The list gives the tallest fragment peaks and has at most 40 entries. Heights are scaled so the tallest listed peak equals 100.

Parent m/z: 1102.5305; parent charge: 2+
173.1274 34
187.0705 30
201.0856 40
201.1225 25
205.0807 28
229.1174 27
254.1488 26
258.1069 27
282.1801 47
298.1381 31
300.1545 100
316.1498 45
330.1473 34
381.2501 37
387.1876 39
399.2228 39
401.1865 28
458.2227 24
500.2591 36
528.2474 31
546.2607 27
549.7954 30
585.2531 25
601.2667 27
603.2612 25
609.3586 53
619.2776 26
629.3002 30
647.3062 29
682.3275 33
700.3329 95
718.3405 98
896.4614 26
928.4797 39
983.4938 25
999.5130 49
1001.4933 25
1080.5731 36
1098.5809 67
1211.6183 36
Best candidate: EAVVM[+15.9949]TAPIAVLDSEASLDAAD - 0.90
Elemental formula: C93H154N22O37S | Intensity explained: 72% | Measured neutral mass: 2203.046 Da | Peptide ends: one end was not made by the enzyme
Explained peaks: internal SL-CO at 173.1274 | y2-H2O at 187.0705 | b2 at 201.0856 | internal SL at 201.1225 | y2 at 205.0807 | internal LD at 229.1174 | y3-H2O at 258.1069 | internal API at 282.1801 | internal LDS-H2O at 298.1381 | b3 at 300.1545 | internal LDS at 316.1498 | internal PIAV at 381.2501 | internal ASLD at 387.1876 | b4 at 399.2228 | b5-H2O at 528.2474 | b5 at 546.2607 | internal PIAVLD at 609.3586 | b6-H2O at 629.3002 | b6 at 647.3062 | b7-H2O at 700.3329 | b7 at 718.3405 | b9 at 928.4797 | b10 at 999.5130 | b11-H2O at 1080.5731 | b11 at 1098.5809

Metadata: organism=Methanococcus maripaludis. Recorded for this sample: material: Strep-Tactin affinity-purified protein complexes. Proteolysis: trypsin. For these measurements the instrument was Orbitrap Fusion Lumos.